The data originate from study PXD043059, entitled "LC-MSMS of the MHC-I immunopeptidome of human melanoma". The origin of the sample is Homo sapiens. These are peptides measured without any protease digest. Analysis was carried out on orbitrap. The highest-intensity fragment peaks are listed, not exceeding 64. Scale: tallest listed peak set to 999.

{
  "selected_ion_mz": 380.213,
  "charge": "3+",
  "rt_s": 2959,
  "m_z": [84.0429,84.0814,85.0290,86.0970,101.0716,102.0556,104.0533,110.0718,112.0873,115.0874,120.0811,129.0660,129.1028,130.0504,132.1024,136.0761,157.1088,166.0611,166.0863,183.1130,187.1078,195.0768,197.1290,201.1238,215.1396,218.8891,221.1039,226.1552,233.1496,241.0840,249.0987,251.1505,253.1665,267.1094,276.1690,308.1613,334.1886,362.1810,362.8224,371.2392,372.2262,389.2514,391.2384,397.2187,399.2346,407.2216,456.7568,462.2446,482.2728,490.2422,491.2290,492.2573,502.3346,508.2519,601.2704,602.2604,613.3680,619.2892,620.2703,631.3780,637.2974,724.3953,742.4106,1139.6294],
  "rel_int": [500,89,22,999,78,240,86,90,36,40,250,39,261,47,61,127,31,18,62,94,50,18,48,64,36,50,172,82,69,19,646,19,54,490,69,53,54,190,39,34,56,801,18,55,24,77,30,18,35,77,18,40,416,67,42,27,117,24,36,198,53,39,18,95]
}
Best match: EHIQEIRTL, probability 99%
Mods: none
Formula: C49H83N15O16
Matched intensity: 63%
Bond coverage: 6 of 8
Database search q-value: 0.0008
Source protein: CDK5 regulatory subunit-associated protein 2 (CDK5RAP2, Q96SN8)
Order taken from the database: E1-H2, I3-Q4
Fragment matches: 86.0970 imm(L/I), 101.0716 imm(Q), 102.0556 a1, 110.0718 imm(H), 112.0873 imm(R-NH3), 132.1024 y1, 215.1396 y2-H2O, 233.1496 y2, 249.0987 b2-H2O, 251.1505 int HI, 267.1094 b2, 362.1810 b3-H2O, 371.2392 y3-H2O, 372.2262 y3-NH3, 389.2514 y3, 399.2346 int EIR, 490.2422 b4-H2O, 491.2290 b4-NH3, 502.3346 y4, 508.2519 b4, 613.3680 y5-H2O, 619.2892 b5-H2O, 620.2703 b5-NH3, 631.3780 y5, 637.2974 b5, 742.4106 y6-NH3